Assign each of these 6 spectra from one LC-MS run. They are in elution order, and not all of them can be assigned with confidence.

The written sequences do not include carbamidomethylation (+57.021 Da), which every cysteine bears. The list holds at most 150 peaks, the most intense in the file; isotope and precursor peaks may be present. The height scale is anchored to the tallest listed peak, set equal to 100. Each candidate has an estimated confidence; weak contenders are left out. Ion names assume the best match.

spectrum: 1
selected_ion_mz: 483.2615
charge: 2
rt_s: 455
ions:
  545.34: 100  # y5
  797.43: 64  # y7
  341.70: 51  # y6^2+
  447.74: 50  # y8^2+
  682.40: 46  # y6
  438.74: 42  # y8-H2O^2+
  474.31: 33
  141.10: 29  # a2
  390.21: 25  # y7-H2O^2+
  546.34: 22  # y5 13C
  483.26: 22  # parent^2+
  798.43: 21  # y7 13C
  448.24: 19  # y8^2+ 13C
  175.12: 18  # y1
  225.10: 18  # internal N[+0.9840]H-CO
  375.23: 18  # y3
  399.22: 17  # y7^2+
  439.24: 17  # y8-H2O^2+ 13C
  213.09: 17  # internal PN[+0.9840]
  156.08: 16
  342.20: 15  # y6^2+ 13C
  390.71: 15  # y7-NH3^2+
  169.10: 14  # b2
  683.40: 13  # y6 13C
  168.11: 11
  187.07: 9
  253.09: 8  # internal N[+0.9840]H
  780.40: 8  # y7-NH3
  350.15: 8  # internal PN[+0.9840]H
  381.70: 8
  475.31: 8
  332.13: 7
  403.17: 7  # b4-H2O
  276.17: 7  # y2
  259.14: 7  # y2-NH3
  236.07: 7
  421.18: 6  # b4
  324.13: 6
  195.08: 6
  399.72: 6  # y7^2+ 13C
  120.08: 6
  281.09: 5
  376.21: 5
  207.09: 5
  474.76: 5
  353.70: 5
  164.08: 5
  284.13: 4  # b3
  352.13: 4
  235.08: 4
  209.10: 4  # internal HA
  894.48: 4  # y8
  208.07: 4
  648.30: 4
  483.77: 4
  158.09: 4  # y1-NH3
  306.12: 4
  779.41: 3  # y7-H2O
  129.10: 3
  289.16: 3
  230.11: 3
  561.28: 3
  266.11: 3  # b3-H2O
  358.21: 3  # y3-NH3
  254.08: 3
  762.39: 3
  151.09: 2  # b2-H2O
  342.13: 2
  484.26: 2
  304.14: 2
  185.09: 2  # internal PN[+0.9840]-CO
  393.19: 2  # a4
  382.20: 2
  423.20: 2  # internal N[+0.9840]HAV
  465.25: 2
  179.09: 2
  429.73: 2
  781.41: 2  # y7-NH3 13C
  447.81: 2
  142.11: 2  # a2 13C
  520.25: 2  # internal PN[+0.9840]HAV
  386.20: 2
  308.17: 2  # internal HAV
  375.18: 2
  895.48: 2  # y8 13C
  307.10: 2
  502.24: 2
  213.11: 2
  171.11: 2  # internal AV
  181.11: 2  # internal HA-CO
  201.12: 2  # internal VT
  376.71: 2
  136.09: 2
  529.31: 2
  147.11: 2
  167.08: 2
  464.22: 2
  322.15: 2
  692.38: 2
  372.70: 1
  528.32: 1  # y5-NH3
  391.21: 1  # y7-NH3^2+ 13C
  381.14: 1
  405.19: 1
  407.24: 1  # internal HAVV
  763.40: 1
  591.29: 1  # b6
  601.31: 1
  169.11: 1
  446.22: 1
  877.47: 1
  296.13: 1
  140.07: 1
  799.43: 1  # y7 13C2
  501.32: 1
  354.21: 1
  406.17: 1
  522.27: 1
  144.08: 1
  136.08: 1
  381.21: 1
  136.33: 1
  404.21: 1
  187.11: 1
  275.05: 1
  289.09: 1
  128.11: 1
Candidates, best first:
1) APN[+0.9840]HAVVTR, 0.99

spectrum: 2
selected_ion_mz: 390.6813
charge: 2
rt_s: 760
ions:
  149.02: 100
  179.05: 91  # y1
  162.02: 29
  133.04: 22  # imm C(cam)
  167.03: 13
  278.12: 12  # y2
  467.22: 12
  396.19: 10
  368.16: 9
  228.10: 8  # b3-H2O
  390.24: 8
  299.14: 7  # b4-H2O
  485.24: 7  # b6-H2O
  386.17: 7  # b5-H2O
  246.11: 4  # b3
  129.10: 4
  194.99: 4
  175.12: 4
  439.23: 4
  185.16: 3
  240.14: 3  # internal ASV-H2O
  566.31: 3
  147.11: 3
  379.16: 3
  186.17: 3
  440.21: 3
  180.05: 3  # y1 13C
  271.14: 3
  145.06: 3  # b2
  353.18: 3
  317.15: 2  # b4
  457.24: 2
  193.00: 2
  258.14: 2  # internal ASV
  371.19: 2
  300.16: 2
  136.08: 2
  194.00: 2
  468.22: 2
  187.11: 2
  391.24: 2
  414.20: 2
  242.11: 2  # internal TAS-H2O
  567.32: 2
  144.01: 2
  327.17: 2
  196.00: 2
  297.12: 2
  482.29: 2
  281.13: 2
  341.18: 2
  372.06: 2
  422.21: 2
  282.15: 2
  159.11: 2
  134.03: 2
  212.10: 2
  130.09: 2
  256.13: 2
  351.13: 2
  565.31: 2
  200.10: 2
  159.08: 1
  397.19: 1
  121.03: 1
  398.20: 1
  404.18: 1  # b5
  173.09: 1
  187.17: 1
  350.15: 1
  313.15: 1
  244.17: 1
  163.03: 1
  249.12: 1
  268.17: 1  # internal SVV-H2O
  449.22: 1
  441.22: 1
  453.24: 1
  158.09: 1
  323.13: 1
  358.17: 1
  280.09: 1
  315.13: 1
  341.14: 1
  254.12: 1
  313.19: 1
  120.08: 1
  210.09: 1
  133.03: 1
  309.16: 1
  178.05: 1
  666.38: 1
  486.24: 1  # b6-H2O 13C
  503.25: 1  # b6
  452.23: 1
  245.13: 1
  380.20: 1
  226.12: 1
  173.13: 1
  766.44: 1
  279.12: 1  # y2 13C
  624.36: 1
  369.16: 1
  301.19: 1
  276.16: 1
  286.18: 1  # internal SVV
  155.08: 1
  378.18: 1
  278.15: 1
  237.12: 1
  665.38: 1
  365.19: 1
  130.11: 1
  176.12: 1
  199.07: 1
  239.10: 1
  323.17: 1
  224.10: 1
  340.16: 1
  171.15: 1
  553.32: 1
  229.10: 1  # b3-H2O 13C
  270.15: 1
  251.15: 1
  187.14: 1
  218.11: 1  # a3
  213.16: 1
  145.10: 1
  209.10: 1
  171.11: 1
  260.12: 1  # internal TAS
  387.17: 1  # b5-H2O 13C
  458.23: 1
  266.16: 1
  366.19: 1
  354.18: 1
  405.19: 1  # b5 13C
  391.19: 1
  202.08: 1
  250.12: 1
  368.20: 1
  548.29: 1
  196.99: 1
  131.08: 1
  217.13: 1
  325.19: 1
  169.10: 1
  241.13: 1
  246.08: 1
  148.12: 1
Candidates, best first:
1) SGTASVVC, 0.99

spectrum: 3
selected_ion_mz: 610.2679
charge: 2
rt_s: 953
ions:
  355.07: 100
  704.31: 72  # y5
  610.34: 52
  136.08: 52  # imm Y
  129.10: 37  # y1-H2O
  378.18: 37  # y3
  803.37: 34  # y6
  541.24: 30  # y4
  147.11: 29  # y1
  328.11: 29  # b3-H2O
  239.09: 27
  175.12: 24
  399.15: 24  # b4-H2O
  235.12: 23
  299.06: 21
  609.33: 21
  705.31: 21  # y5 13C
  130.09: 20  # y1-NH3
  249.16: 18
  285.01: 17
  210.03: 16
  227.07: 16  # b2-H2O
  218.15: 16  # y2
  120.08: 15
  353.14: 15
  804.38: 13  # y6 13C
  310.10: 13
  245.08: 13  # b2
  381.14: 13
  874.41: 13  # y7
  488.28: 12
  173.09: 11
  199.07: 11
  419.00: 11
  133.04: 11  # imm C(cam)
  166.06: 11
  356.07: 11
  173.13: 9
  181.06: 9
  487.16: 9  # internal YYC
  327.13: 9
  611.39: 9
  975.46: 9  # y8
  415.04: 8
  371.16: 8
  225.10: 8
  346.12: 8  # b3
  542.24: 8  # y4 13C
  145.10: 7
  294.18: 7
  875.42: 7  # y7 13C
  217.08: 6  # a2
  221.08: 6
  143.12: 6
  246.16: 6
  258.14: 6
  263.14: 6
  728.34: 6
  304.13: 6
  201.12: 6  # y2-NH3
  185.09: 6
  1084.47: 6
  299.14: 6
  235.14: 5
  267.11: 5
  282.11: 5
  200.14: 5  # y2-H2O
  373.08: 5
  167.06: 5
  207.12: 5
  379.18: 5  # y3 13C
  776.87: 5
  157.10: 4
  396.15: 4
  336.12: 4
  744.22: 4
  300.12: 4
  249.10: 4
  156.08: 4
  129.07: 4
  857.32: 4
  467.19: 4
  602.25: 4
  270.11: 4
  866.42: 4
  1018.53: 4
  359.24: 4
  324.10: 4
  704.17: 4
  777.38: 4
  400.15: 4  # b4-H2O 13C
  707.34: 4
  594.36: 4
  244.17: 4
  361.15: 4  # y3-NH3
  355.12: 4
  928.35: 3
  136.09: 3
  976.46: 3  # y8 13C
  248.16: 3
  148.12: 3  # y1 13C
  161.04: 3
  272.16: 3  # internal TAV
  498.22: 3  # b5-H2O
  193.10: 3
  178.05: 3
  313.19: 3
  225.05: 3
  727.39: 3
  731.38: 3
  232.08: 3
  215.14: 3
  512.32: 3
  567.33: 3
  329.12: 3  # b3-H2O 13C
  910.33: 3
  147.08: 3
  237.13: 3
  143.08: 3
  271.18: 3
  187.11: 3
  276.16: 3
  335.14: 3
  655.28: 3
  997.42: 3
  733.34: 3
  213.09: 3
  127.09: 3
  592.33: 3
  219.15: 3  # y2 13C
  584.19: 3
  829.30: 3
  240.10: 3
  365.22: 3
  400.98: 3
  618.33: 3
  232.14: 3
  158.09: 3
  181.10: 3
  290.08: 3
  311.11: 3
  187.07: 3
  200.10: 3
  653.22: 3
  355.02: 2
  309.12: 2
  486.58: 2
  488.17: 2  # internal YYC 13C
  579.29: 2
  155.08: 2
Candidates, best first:
1) EDTAVYYCAK, 0.99

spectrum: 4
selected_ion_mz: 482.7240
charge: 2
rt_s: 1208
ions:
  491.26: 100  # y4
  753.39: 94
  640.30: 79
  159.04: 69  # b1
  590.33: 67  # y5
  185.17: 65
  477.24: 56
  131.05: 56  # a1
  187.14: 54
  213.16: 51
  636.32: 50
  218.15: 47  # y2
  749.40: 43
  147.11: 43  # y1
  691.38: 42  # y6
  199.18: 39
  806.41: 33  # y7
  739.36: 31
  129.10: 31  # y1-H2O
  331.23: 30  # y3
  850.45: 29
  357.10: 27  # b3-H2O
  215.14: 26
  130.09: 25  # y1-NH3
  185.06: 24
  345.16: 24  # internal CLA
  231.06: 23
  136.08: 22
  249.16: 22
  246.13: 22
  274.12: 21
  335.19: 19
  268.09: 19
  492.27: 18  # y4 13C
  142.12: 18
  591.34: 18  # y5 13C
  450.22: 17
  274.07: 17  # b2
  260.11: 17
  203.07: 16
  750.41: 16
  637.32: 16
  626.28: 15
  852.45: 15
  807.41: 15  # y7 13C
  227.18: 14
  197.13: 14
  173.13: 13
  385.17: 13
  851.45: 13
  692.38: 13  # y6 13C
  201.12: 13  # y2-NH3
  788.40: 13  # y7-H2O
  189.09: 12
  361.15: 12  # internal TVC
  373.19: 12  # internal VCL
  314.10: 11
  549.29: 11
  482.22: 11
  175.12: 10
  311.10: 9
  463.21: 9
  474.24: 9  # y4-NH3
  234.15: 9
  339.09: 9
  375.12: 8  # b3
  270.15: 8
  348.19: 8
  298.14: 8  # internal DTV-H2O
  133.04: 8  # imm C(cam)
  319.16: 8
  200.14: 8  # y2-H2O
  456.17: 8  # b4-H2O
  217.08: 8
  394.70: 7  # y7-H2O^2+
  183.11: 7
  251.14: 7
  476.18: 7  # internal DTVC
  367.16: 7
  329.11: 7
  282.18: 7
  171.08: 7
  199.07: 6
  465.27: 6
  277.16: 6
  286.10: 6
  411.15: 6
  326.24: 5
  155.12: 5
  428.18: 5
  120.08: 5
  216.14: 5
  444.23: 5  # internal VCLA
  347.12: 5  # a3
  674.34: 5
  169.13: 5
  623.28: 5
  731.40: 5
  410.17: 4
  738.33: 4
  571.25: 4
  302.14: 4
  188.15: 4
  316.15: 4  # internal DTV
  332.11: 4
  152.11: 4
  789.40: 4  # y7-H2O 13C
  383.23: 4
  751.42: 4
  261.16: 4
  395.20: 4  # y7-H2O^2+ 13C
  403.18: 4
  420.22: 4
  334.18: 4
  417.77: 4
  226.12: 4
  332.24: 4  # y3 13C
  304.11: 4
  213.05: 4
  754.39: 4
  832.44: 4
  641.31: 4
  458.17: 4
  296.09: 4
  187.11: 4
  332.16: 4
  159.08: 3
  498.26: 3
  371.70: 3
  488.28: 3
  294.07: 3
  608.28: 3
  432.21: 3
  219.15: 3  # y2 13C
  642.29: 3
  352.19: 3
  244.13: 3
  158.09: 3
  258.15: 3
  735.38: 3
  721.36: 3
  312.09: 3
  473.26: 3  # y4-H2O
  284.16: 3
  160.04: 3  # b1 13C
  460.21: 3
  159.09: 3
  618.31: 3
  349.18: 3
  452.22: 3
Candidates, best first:
1) [+43.0058]-DDTVCLAK, 0.90

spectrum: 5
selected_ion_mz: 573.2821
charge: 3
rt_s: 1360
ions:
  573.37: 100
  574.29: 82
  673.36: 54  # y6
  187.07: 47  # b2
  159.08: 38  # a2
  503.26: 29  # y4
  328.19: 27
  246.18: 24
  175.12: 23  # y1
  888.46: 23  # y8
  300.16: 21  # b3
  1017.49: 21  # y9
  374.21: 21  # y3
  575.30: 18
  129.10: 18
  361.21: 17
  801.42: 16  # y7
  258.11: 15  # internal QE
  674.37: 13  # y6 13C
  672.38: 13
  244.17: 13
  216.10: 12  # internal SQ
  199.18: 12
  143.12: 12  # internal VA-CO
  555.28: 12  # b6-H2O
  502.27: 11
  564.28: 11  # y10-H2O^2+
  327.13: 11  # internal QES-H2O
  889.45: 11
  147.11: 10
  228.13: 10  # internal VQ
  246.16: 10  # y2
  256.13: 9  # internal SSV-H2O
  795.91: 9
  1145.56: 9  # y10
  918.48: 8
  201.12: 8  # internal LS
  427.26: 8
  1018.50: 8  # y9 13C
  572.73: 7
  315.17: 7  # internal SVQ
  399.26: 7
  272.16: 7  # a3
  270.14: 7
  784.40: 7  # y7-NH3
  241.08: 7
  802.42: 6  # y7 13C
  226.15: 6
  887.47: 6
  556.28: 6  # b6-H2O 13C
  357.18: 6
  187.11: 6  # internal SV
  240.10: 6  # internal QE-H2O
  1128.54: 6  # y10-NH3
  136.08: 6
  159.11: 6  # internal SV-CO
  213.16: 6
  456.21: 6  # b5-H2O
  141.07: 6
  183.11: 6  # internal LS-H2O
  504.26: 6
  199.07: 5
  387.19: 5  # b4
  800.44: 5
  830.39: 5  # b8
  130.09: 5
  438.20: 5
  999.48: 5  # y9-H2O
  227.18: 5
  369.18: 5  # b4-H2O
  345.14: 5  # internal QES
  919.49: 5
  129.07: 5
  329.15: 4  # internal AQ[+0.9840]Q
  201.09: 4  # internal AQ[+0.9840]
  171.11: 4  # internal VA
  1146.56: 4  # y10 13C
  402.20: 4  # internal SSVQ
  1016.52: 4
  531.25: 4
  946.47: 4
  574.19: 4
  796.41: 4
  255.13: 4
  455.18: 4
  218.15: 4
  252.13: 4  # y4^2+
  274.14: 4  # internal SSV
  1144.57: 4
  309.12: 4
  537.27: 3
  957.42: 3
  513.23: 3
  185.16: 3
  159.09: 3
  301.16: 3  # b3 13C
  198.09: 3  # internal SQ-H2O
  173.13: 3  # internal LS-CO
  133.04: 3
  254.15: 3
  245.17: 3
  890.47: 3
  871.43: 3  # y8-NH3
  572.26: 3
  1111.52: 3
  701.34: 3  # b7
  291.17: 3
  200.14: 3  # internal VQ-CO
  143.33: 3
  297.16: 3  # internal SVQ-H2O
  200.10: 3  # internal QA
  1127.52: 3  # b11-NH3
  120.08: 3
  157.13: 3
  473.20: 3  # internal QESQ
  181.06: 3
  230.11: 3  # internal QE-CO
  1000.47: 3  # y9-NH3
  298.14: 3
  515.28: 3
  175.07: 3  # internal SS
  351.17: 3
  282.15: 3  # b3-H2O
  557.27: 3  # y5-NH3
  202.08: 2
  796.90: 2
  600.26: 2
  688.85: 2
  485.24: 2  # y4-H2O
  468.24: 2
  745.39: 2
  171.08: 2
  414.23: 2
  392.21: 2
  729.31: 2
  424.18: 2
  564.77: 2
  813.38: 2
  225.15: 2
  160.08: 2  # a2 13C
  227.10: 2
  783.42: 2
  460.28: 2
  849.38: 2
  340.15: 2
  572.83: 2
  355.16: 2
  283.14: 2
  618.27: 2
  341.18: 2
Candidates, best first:
1) DALSSVQESQVAQ[+0.9840]QAR, 0.90

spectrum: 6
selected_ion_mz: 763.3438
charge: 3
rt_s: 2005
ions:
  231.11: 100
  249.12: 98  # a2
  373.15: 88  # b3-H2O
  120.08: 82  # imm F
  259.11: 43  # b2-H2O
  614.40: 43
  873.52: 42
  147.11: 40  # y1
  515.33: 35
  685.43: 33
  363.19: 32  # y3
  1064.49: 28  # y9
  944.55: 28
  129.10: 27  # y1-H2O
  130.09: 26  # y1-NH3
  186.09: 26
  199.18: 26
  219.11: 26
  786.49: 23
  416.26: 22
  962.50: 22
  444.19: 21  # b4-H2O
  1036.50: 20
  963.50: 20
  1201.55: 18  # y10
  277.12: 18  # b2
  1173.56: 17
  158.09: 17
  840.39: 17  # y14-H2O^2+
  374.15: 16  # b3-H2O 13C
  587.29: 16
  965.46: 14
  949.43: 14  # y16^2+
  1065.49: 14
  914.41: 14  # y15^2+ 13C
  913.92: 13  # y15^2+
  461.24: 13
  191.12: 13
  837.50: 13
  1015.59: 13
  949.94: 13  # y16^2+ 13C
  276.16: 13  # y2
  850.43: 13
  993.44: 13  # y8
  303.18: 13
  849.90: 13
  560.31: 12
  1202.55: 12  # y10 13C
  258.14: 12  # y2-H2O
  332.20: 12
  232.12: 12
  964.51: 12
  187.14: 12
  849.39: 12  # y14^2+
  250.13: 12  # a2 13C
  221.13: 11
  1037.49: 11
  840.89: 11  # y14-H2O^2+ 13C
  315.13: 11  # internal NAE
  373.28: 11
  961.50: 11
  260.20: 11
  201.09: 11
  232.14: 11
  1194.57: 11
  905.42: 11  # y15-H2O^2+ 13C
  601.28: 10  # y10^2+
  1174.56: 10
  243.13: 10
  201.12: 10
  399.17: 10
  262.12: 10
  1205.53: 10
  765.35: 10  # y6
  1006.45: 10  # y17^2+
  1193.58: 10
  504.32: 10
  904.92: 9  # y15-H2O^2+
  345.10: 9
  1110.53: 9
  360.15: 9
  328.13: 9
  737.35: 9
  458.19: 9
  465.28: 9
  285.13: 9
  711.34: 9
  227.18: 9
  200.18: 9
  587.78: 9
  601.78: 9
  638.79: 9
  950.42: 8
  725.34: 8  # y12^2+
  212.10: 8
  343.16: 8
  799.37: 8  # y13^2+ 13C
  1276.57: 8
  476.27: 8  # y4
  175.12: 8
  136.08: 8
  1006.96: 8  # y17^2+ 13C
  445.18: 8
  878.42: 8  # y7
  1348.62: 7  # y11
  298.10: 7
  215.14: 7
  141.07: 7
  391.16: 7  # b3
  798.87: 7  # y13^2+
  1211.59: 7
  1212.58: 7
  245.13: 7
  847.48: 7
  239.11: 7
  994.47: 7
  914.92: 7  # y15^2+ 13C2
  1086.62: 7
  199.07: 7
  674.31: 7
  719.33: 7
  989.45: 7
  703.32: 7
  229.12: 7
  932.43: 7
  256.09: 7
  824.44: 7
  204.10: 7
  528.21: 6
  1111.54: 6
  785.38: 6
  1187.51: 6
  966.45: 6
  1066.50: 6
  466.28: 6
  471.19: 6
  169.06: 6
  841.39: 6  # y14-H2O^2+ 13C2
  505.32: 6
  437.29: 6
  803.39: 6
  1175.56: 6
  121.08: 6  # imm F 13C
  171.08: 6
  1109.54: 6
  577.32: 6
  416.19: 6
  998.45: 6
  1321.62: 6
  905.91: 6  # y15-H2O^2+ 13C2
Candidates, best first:
1) EFNAETFTFHADICT[+27.9949]LSEK, 0.55
2) EFNAETFT[+27.9949]FHADICTLSEK, 0.20
3) anything else, 0.25
These differ only in where the modification sits.

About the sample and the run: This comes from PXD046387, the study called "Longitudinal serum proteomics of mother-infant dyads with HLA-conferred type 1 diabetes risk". Biological source: Homo sapiens. Serum diluted in 8 M urea, reduced (DTT), alkylated (IAA), trypsin digested, SepPak desalted; 500 ng on EASY-nLC 1200 with 40 cm C18 column, Q Exactive HF, data-dependent top-15 HCD. Experimental condition: material: serum; clinical group: HLA-conferred type 1 diabetes risk; time: time of delivery. Enzyme: trypsin. Instrument: Q Exactive HF; fragmentation: HCD.